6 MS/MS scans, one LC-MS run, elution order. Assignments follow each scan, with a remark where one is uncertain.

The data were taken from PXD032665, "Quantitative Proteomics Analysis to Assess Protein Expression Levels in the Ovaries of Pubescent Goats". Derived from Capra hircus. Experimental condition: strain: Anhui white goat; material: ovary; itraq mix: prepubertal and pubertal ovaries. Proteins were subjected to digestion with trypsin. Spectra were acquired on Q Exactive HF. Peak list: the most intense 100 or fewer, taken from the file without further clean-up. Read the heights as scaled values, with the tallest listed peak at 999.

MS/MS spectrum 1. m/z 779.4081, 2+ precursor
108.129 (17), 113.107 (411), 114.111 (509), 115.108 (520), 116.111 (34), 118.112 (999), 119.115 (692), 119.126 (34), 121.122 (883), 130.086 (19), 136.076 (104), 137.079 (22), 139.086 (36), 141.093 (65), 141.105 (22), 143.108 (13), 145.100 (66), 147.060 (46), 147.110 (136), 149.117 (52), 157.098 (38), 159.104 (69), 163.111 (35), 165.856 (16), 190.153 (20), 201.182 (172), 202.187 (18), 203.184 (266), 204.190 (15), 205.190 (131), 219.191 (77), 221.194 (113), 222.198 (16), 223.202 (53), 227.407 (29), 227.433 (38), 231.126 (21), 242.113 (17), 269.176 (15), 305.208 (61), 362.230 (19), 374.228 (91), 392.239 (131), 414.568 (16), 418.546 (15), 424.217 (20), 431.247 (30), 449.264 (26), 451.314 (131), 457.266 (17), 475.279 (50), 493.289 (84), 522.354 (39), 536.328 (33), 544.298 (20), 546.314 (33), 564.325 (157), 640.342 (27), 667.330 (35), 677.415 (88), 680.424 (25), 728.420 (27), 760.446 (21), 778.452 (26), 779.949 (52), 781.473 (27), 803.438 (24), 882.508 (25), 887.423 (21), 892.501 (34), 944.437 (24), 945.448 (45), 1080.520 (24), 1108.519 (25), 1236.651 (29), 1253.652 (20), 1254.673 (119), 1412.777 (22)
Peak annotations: y1 451.314, y4 728.420, b1 392.239, b2 493.289, b3 667.330, b5 887.423, b6 944.437, b2-H2O 475.279, immonium Y 136.076, whole tag 305.208, reporter 113.107, reporter 114.111, reporter 115.108, reporter 116.111, reporter 118.112, reporter 119.115, reporter 121.122, immonium Y isotope 137.079
First choice: [iTRAQ8plex]-STC[Propionamide]YGGYK[iTRAQ8plex], 75%

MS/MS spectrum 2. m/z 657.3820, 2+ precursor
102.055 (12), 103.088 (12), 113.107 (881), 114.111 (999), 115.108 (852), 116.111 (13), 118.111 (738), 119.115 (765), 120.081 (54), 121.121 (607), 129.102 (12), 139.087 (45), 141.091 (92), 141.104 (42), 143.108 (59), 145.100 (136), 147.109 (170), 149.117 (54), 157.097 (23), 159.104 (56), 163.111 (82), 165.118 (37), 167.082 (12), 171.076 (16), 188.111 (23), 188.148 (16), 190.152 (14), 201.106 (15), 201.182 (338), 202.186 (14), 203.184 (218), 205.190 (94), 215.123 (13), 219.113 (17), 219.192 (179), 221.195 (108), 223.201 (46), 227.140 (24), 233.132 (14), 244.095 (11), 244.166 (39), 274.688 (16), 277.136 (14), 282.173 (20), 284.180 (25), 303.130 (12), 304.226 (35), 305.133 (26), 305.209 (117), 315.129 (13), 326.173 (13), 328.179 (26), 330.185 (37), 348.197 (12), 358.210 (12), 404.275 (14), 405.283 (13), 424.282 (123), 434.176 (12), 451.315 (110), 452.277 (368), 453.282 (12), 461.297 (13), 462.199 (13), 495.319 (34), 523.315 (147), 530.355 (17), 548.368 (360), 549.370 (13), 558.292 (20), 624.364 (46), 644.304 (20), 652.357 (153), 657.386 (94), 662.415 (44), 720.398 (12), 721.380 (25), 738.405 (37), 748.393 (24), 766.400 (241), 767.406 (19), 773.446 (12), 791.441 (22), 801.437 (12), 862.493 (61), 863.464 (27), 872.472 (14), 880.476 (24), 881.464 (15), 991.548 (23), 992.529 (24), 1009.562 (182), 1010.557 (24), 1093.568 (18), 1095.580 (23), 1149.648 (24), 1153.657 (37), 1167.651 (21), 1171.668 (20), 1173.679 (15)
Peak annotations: none
First choice: not identified

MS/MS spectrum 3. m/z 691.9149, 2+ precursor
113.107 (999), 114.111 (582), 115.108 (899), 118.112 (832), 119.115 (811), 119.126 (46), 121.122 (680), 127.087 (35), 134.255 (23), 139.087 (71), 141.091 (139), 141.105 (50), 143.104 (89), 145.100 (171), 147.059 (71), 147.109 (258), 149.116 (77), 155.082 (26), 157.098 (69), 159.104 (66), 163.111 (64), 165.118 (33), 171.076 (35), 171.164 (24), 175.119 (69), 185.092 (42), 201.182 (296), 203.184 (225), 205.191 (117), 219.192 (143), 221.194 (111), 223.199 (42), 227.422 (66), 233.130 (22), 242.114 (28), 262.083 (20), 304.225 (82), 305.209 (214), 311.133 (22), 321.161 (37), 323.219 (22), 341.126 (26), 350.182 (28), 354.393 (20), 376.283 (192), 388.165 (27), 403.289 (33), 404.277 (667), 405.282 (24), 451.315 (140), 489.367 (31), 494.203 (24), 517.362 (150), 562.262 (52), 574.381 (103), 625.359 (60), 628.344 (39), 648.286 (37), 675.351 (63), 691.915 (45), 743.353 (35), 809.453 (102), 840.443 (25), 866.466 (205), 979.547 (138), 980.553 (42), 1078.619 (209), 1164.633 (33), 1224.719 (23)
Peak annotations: y1 451.315, y2 625.359, y5 866.466, y6 979.547, b1 404.277, b2 517.362, b3 574.381, a1 376.283, a2 489.367, precursor++ 691.915, whole tag 305.209, reporter 113.107, reporter 114.111, reporter 115.108, reporter 118.112, reporter 119.115, reporter 121.122, b1 isotope 405.282, y6 isotope 980.553
First choice: [iTRAQ8plex]-VLGPSC[Propionamide]K[iTRAQ8plex], 90%
Modifications: an iTRAQ 8-plex tag on the N-terminus, propionamide on C6 and an iTRAQ 8-plex tag on K7; Molecular formula: C47[13C]14H107N15[15N]2O16S; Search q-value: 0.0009; Order taken from the database: P4-S5

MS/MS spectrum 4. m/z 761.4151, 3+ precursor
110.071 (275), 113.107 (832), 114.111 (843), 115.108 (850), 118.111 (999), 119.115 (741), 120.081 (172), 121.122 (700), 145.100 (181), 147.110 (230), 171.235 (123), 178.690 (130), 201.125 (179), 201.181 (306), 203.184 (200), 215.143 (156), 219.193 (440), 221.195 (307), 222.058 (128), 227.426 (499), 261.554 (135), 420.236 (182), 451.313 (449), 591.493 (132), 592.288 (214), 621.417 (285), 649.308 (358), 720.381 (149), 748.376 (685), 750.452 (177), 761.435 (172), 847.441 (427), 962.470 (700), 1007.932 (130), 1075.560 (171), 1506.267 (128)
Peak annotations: y1 451.313, y3 621.417, y4 750.452, b1 420.236, b3 592.288, b4 649.308, b5 748.376, b6 847.441, b7 962.470, b8 1075.560, a5 720.381, reporter 113.107, reporter 114.111, reporter 115.108, reporter 118.111, reporter 119.115, reporter 121.122
First choice: [iTRAQ8plex]-N[Deamidated]GDGVVDISELQEGLK[iTRAQ8plex], 99%
Modifications: an iTRAQ 8-plex tag on the N-terminus, deamidation on N1 and an iTRAQ 8-plex tag on K16; Molecular formula: C84[13C]14H164N24[15N]2O35; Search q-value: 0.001; Order taken from the database: G2-D3, S9-Q12, G14-L15

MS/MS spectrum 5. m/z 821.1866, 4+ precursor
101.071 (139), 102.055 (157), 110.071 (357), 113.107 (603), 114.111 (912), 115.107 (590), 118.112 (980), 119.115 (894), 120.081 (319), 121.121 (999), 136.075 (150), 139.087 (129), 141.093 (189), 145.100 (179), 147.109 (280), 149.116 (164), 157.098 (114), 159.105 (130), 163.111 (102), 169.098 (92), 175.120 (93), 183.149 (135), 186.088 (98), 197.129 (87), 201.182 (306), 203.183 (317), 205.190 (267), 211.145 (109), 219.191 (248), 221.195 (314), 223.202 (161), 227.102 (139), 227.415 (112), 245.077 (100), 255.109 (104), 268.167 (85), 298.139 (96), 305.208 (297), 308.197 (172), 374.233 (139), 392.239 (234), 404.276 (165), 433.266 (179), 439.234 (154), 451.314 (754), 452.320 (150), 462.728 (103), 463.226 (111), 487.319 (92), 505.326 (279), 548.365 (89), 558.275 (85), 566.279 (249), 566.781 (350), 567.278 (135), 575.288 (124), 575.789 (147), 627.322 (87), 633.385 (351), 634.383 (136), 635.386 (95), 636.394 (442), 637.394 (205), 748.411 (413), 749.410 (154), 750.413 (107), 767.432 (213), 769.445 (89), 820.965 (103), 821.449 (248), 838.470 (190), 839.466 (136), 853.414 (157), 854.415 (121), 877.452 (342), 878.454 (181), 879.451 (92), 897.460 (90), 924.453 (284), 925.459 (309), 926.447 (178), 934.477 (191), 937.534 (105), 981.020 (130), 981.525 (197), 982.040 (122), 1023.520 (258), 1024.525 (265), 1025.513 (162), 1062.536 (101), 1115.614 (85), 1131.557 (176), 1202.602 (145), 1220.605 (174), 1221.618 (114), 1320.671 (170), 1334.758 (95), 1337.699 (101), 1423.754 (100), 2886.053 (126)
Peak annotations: y1 451.314, y3 636.394, y4 767.432, y5 838.470, y6 937.534, b1 392.239, b2 505.326, b3 633.385, b4 748.411, b5 877.452, b6 934.477, b7 1062.536, b9 1220.605, b2-H2O 487.319, b8-H2O 1131.557, b9-H2O 1202.602, PEA internal 298.139, PPL internal 308.197, PPLM internal 439.234, immonium Q 101.071, immonium E 102.055, reporter 113.107, reporter 114.111, reporter 115.107, reporter 118.112, reporter 119.115, reporter 121.121, y1 isotope 452.320, b3 isotope 634.383, b3 2nd isotope 635.386, y3 isotope 637.394, b4 isotope 749.410, b4 2nd isotope 750.413, y5 isotope 839.466, b5 isotope 878.454, b5 2nd isotope 879.451, b9 isotope 1221.618
First choice: [iTRAQ8plex]-SLQDEGQSAVPPLMTSPEAVVAMGQK[iTRAQ8plex] isolated at M+3, 99%
Modifications: an iTRAQ 8-plex tag on the N-terminus and an iTRAQ 8-plex tag on K26; Molecular formula: C127[13C]14H236N36[15N]2O46S2; Protein: Microtubule-associated protein (MAP4, A0A452EJF0); Residues: 560-585; Order taken from the database: S8-A9, V10-V20, G24-Q25

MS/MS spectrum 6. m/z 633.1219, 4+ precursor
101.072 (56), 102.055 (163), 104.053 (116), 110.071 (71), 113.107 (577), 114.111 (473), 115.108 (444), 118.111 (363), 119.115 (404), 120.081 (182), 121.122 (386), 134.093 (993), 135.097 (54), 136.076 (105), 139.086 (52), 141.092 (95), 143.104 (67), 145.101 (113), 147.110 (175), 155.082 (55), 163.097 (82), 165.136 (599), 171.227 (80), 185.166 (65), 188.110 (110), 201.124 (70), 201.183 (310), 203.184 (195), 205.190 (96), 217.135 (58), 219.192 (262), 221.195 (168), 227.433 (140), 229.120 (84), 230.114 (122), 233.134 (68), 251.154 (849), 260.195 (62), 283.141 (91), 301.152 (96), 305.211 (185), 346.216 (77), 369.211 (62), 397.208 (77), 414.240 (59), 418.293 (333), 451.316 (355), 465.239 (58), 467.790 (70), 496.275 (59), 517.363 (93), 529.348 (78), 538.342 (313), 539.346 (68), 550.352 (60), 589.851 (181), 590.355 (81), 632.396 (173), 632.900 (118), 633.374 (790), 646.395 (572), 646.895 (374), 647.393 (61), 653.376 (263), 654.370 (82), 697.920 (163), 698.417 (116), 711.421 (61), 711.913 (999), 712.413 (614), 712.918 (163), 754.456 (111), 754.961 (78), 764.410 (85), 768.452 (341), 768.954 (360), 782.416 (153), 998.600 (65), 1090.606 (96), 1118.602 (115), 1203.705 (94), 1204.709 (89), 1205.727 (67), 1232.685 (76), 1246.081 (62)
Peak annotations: y1 451.316, y3 653.376, y4 782.416, b1 418.293, b2 517.363, b5++ 467.790, b7++ 589.851, b8++ 646.395, b9++ 711.913, b10++ 768.452, y4-H2O 764.410, immonium E 102.055, immonium M 104.053, whole tag 305.211, reporter 113.107, reporter 114.111, reporter 115.108, reporter 118.111, reporter 119.115, reporter 121.122, b7++ isotope 590.355, b8++ isotope 646.895, b8++ 2nd isotope 647.393, b9++ isotope 712.413, b9++ 2nd isotope 712.918, b10++ isotope 768.954
First choice: [iTRAQ8plex]-IVFNRPFLMLIVEN[Deamidated]SK[iTRAQ8plex], 90%
Modifications: an iTRAQ 8-plex tag on the N-terminus, deamidation on N14 and an iTRAQ 8-plex tag on K16; Molecular formula: C104[13C]14H193N27[15N]2O29S; Order taken from the database: F3-R5, P6-F7, I11-V12, N14-S15